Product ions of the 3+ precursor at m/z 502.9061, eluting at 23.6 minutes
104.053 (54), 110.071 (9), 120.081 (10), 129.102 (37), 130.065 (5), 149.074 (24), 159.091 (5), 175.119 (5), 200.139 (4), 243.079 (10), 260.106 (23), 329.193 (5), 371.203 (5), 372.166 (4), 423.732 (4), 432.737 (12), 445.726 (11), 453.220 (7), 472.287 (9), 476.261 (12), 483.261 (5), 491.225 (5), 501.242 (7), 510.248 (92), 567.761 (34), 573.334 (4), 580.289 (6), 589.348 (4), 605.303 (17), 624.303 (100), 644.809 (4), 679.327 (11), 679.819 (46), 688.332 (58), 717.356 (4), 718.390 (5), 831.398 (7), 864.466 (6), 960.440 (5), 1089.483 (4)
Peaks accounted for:
* 624.30 = y10++
* 510.25 = y8++
* 688.33 = y11++
* 104.05 = immonium M
* 679.82 = y11-NH3++
* 567.76 = y9++
* 260.11 = b2
* 605.30 = y5
* 476.26 = y4
* 445.73 = y7++
* 679.33 = y11-H2O++
* 243.08 = b2-NH3
* 120.08 = immonium F
* 501.24 = y8-H2O++
* 329.19 = y3
* 175.12 = y1
Plausible peptides:
1. MQIDEREEFGPR [almost certain]
Mods: none
Precursor mass error: +2.1 ppm
Cleavages seen: 9 of 11
From protein: G patch domain-containing protein 1 (GPATCH1, Q9BRR8)
Position in protein: 822-833
Precursor neutral mass: 1505.696 Da
Residues the ladder does not order: R6-E7, G10-P11

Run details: The sample was taken from Homo sapiens. Experimental condition: strain: HEK293T; material: cells. Proteins were subjected to digestion with trypsin. Tandem mass spectra were obtained by HCD.